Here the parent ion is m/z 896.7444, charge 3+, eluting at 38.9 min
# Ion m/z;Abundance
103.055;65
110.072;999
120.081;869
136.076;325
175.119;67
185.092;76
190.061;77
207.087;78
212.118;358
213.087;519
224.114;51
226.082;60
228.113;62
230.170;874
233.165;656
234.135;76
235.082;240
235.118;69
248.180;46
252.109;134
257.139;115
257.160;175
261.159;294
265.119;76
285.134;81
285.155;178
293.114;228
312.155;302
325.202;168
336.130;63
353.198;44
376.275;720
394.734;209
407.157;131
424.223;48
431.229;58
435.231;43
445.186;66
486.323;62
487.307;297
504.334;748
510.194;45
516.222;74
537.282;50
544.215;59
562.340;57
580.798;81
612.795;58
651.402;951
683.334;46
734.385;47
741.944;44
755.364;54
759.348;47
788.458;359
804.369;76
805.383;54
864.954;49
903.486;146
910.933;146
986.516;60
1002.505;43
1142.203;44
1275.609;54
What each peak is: y1 +K[TMT6plex] (376.275) | y2 +Q (504.334) | y3 +F (651.402) | y4 +H (788.458) | y4++ (394.734) | y5 +D (903.486) | y8++ +SSM[Oxidation] (612.795) | b2 +FI (261.159) | b3 +Y (424.223) | b6 +ENH (804.369) | y2-H2O (486.323) | y2-NH3 (487.307) | y8-CH4SO++ (580.798) | y9-CH4SO (1275.609) | a2 (233.165) | internal-PD-CO (185.092) | internal-PD (213.087) | internal-NH-CO (224.114) | internal-HP (235.118) | internal-NH (252.109) | internal-HF-CO (257.139) | internal-YE-CO (265.119) | internal-HF (285.134) | internal-YE (293.114) | internal-PDV (312.155) | internal-YEN (407.157) | internal-YENH (544.215) | H immonium (110.072) | F immonium (120.081) | Y immonium (136.076) | cleaved tag (230.170)
Proposed peptide: FIYENHPDVFSDSSM[Oxidation]DHFQK[TMT6plex]
Confidence in the match: 90%
Elemental formula: C118[13C]4H171N28[15N]O38S; Explained intensity: 78%; Protein match: Myozenin-1 (Myoz1, Q9JK37); Location: 70-89; Neutral mass: 2687.211 Da; Order not fixed by the main ion series: F1-I2, E4-H6, P7-D12, S13-M15

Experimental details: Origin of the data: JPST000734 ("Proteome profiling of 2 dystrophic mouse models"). The sample analysed here came from Mus musculus. Conditions of this sample: strain: C57BL/6 background; material: tibialis anterior muscle; health: mixed: healthy and Duchenne muscular dystrophy models; multiplexed genotypes: wild type, mdx, mdx52 (3 mice each); fraction: IEF fraction 51. The protease used was trypsin. The mass spectrometer used was Q Exactive, with HCD as the fragmentation method.